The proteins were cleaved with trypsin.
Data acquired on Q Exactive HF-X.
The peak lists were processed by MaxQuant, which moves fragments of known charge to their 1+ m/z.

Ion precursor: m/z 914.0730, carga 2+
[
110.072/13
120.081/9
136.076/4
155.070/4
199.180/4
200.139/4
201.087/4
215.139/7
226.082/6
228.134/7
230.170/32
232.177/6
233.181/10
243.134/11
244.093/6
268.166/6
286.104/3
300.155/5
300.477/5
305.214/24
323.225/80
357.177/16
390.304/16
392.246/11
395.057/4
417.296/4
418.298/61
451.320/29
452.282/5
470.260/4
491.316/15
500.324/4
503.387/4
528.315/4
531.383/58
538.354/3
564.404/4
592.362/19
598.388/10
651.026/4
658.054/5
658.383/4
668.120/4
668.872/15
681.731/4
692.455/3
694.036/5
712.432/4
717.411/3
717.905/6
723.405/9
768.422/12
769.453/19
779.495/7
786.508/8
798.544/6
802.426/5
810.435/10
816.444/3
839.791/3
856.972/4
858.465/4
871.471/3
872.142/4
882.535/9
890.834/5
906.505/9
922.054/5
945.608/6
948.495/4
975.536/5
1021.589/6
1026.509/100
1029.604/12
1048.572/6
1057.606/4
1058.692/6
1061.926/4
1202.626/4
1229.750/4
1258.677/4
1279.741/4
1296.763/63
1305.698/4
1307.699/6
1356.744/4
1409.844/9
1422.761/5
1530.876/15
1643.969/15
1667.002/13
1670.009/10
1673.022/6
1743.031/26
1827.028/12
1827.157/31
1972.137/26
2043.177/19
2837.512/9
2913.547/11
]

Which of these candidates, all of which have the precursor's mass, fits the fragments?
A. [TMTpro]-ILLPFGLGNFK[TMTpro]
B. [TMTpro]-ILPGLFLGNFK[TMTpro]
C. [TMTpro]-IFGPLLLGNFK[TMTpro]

(B)
Series b and y, matched ions: 12 for A, 14 for B and 10 for C.

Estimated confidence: confident
Marked peaks: 451.320 = y1, 598.388 = y2, 712.432 = y3, 769.453 = y4, 882.535 = y5, 1029.604 = y6, 1296.763 = y9, 1409.844 = y10, 418.298 = b1, 531.383 = b2, 798.544 = b5, 945.608 = b6, 1058.692 = b7, 1229.750 = b9, 1279.741 = y9-NH3, 390.304 = a1, 503.387 = a2, 268.166 = int LPG, 528.315 = int PGLFL, 120.081 = imm(F), 305.214 = whole tag